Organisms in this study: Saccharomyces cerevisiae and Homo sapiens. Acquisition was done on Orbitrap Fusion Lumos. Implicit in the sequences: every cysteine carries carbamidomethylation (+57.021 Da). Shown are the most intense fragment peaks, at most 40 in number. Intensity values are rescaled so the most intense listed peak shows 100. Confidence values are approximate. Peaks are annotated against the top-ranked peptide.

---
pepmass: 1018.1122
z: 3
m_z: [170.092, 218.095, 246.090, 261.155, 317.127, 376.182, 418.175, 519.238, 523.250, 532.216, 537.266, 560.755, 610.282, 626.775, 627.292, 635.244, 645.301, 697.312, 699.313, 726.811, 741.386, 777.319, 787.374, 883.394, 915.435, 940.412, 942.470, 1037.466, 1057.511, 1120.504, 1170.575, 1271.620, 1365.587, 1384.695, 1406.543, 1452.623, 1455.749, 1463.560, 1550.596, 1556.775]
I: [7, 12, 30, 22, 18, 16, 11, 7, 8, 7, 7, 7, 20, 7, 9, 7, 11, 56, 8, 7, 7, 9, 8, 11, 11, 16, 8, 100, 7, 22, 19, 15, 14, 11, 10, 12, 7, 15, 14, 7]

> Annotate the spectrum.
261.155 [y3], 376.182 [y4], 523.250 [y5], 610.282 [y6], 697.312 [y7], 883.394 [y8], 940.412 [y9], 1037.466 [y10], 519.238 [y10++], 1406.543 [y13], 1463.560 [y14], 1550.596 [y15], 246.090 [b2], 317.127 [b3], 418.175 [b4], 532.216 [b6], 645.301 [b7], 787.374 [b9], 915.435 [b11], 1057.511 [b13], 1120.504 [y11-H3PO4], 560.755 [y11-H3PO4++], 1365.587 [y14-H3PO4], 1452.623 [y15-H3PO4], 726.811 [y15-H3PO4++], 627.292 [b7-H2O], 699.313 [b8-NH3], 218.095 [a2]

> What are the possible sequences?
NMATGGIAAGAAATSSGLSGGMT[Phospho]PGWSSFDGGK 99%

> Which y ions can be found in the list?
y3, y4, y5, y6, y7, y8, y9, y10, y13, y14 and y15.

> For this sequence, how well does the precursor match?
Theoretical m/z = 1018.1107, thus error = +1.4 ppm.

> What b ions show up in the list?
b2, b3, b4, b6, b7, b9, b11 and b13.

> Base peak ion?
m/z 1037.466 represents y10, namely the last 10 residues (PGWSSFDGGK), charge 1+.